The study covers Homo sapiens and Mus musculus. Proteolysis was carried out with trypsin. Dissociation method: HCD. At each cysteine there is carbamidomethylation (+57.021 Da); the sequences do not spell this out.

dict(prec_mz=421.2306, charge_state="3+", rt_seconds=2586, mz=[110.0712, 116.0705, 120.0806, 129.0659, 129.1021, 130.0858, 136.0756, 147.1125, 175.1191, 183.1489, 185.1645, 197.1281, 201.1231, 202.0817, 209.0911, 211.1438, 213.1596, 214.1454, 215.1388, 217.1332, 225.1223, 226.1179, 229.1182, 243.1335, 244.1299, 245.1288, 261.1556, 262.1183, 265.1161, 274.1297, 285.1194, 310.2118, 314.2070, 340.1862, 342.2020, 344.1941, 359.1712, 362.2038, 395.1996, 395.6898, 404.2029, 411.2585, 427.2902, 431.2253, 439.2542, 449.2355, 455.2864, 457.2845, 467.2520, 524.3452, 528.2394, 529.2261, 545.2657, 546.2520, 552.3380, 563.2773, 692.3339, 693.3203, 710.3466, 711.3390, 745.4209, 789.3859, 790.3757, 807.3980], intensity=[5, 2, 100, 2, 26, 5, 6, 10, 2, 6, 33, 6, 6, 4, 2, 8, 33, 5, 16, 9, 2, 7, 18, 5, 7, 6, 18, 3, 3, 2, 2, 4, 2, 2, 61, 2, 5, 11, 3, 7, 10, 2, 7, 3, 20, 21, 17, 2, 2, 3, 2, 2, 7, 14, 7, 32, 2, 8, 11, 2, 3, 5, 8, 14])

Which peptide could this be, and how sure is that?
IVEIPFNSTNK (prob. 0.99)

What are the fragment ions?
147.11: y1
261.16: y2
362.20: y3
449.24: y4
225.12: y4++
563.28: y5
710.35: y6
807.40: y7
404.20: y7++
213.16: b2
342.20: b3
455.29: b4
552.34: b5
129.10: y1-H2O
130.09: y1-NH3
244.13: y2-NH3
344.19: y3-H2O
431.23: y4-H2O
545.27: y5-H2O
546.25: y5-NH3
692.33: y6-H2O
693.32: y6-NH3
789.39: y7-H2O
790.38: y7-NH3
395.20: y7-H2O++
395.69: y7-NH3++
185.16: a2
314.21: a3
427.29: a4
524.35: a5
183.15: internal IP-CO
201.12: internal VE-CO
202.08: internal NS
211.14: internal IP
215.14: internal EI-CO
217.13: internal PF-CO
229.12: internal VE
243.13: internal EI
245.13: internal PF
262.12: internal FN
340.19: internal EIP
359.17: internal PFN
439.25: internal VEIP
120.08: imm(F)

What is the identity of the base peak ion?
The peak at m/z 120.0806 is assigned to imm(F), which represents the immonium ion of phenylalanine.

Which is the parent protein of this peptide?
Sodium/potassium-transporting ATPase subunit alpha-1 (ATP1A1, P05023, Homo sapiens), residues 477 to 487; number of other genes with the same peptide: 1.

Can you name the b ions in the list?
b2, b3, b4 and b5.